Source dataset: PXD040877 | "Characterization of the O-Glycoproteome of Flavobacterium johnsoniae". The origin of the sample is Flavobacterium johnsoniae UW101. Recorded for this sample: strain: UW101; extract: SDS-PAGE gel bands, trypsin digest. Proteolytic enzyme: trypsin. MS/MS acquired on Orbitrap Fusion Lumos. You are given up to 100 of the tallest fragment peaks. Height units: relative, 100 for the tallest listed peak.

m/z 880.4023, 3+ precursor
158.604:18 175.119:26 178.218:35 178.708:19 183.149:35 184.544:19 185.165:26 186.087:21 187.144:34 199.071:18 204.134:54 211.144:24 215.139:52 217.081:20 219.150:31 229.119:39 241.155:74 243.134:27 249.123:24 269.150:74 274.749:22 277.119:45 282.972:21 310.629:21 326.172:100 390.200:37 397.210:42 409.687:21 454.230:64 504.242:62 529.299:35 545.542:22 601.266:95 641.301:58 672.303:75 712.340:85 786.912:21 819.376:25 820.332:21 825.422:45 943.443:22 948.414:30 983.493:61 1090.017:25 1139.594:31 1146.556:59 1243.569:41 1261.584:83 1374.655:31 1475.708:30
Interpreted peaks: 204.13 [y2]; 390.20 [y4]; 504.24 [y5]; 641.30 [y6]; 712.34 [y7]; 825.42 [y8]; 983.49 [y10]; 1146.56 [y11]; 1261.58 [y12]; 1374.66 [y13]; 1475.71 [y14]; 269.15 [b2]; 326.17 [b3]; 397.21 [b4]; 454.23 [b5]; 601.27 [b6]; 672.30 [b7]; 819.38 [b8]; 948.41 [b9]; 1243.57 [y12-18]; 241.16 [a2]; 186.09 [NA internal]; 187.14 [TI-28 internal]; 199.07 [ES-18 internal]; 215.14 [TI internal]; 217.08 [ES internal]; 229.12 [ID internal]; 249.12 [FE-28 internal]; 277.12 [FE internal]
Putative peptide: [Delta:H(2)C(2)]-IEGAGM[Oxidation]AFESETIDYGTIAHNADGK, highly likely
Mods: an acetaldehyde adduct on the N-terminus and oxidation on M6
Theoretical neutral mass: 2638.1857 Da
Intensity explained: 74%
Backbone bonds with an ion: 19 of 24
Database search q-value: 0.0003
Protein: DUF1573 domain-containing protein (Fjoh_1722, A5FJ62)
Neutral mass: 2638.185 Da